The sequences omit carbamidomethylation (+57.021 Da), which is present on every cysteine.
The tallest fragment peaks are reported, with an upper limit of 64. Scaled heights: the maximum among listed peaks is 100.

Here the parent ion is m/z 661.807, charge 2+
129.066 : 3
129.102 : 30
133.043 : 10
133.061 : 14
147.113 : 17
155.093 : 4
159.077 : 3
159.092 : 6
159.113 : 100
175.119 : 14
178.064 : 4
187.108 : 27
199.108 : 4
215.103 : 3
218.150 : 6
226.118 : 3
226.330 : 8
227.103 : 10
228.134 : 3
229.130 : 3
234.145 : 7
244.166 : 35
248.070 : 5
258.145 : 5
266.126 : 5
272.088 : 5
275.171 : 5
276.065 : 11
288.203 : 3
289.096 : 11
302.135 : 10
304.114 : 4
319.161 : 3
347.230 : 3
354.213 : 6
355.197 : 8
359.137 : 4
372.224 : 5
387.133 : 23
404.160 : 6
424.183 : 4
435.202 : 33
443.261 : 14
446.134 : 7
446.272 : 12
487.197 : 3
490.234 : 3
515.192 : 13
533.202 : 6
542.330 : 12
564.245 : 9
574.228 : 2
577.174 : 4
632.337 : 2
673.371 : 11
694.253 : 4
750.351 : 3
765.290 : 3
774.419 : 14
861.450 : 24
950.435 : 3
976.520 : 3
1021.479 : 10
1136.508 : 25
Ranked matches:
* SVN[+0.9840]CSTMVAQPK (0.99)
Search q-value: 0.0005
Taxon: Rattus norvegicus
Measured neutral mass: 1321.599 Da
What each peak is:
129.066 : 3 n/a
129.102 : 30 y1-H2O
133.043 : 10 immonium C(cam)
133.061 : 14 n/a
147.113 : 17 y1
155.093 : 4 n/a
159.077 : 3 n/a
159.092 : 6 n/a
159.113 : 100 a2
175.119 : 14 n/a
178.064 : 4 n/a
187.108 : 27 b2
199.108 : 4 n/a
215.103 : 3 VN[+0.9840] internal
218.150 : 6 n/a
226.118 : 3 QP internal
226.330 : 8 n/a
227.103 : 10 n/a
228.134 : 3 n/a
229.130 : 3 n/a
234.145 : 7 n/a
244.166 : 35 y2
248.070 : 5 CS internal
258.145 : 5 n/a
266.126 : 5 n/a
272.088 : 5 n/a
275.171 : 5 n/a
276.065 : 11 N[+0.9840]C internal
288.203 : 3 n/a
289.096 : 11 n/a
302.135 : 10 b3
304.114 : 4 n/a
319.161 : 3 n/a
347.230 : 3 n/a
354.213 : 6 y3-H2O
355.197 : 8 y3-NH3
359.137 : 4 n/a
372.224 : 5 y3
387.133 : 23 n/a
404.160 : 6 n/a
424.183 : 4 n/a
435.202 : 33 n/a
443.261 : 14 y4
446.134 : 7 n/a
446.272 : 12 n/a
487.197 : 3 n/a
490.234 : 3 n/a
515.192 : 13 n/a
533.202 : 6 n/a
542.330 : 12 y5
564.245 : 9 n/a
574.228 : 2 n/a
577.174 : 4 n/a
632.337 : 2 n/a
673.371 : 11 y6
694.253 : 4 n/a
750.351 : 3 n/a
765.290 : 3 n/a
774.419 : 14 y7
861.450 : 24 y8
950.435 : 3 n/a
976.520 : 3 n/a
1021.479 : 10 y9
1136.508 : 25 y10

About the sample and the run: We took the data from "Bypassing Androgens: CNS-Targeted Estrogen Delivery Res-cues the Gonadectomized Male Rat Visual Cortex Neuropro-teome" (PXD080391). Biological source: Rattus norvegicus. Conditions of this sample: strain: Brown Norway; material: visual cortex; treatment: orchiectomy. The digest was prepared with trypsin. Instrument used: Orbitrap Exploris 480.